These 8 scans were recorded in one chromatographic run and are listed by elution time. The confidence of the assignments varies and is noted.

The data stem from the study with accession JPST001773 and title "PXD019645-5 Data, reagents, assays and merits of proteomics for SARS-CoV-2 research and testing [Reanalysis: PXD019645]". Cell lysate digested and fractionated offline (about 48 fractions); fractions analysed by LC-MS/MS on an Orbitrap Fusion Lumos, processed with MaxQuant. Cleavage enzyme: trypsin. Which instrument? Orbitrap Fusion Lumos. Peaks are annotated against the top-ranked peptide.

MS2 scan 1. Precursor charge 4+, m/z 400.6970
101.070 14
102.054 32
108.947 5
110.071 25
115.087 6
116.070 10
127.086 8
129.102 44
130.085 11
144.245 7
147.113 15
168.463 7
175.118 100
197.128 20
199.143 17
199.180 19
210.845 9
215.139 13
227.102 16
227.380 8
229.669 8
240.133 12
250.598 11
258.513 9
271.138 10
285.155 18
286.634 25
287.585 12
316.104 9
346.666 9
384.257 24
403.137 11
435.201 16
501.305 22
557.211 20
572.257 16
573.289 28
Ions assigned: no ion series assigned
Call: no peptide assigned
Observed mass: 1598.759 Da

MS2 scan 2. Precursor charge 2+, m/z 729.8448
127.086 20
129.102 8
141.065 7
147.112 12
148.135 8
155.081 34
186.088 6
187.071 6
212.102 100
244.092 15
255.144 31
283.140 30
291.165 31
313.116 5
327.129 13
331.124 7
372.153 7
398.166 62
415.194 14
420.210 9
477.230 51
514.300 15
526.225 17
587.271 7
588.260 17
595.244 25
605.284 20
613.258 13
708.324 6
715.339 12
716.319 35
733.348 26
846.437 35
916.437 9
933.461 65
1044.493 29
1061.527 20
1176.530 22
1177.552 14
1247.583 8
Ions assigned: no ion series assigned
Call: not identified
Observed mass: 1457.675 Da

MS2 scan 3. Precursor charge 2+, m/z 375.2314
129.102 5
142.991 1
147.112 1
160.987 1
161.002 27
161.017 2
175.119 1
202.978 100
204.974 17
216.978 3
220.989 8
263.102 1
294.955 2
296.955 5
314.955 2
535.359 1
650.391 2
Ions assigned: no ion series assigned
Call: none found
Observed mass: 748.448 Da

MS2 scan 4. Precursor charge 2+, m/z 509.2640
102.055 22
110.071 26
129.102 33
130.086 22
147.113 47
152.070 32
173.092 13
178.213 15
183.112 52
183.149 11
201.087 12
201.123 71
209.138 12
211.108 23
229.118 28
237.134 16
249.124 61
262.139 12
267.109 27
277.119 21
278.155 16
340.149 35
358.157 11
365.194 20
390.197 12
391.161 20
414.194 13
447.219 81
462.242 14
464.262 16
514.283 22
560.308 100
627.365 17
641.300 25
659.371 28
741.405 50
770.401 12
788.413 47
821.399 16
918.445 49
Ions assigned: no ion series assigned
Call: unidentified
Observed mass: 1016.513 Da

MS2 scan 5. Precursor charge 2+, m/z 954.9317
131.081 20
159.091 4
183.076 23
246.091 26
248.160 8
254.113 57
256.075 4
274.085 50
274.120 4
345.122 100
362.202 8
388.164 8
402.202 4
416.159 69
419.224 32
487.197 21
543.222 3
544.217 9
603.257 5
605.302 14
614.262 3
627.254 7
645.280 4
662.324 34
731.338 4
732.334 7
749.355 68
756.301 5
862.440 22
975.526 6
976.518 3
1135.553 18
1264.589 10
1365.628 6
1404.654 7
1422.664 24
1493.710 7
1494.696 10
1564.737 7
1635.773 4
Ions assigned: no ion series assigned
Call: unidentified
Observed mass: 1907.849 Da

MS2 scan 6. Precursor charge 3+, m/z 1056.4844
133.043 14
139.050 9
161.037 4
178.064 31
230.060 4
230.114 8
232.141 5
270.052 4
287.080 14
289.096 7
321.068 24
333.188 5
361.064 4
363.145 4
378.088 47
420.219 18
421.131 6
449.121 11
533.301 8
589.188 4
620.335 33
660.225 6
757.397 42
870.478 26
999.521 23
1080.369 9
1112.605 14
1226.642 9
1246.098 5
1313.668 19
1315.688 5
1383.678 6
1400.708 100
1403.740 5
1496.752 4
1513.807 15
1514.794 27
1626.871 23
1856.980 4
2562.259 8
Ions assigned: no ion series assigned
Call: none found
Observed mass: 3166.431 Da

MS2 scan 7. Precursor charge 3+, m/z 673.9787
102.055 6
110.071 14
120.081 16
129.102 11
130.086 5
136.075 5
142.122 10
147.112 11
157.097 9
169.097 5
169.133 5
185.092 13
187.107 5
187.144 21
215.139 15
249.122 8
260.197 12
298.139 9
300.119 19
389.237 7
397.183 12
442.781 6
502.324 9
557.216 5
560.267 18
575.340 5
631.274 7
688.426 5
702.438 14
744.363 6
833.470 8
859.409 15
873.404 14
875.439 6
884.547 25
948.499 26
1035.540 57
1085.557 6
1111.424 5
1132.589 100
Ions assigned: no ion series assigned
Call: unassigned
Observed mass: 2018.914 Da

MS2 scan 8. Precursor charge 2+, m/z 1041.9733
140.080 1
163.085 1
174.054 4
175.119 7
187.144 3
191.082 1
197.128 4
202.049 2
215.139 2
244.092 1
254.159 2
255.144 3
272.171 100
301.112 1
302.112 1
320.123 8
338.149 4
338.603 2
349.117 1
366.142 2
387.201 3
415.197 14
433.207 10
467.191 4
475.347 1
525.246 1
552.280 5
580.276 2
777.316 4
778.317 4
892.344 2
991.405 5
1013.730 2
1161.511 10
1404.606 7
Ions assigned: no ion series assigned
Call: unassigned
Observed mass: 2081.932 Da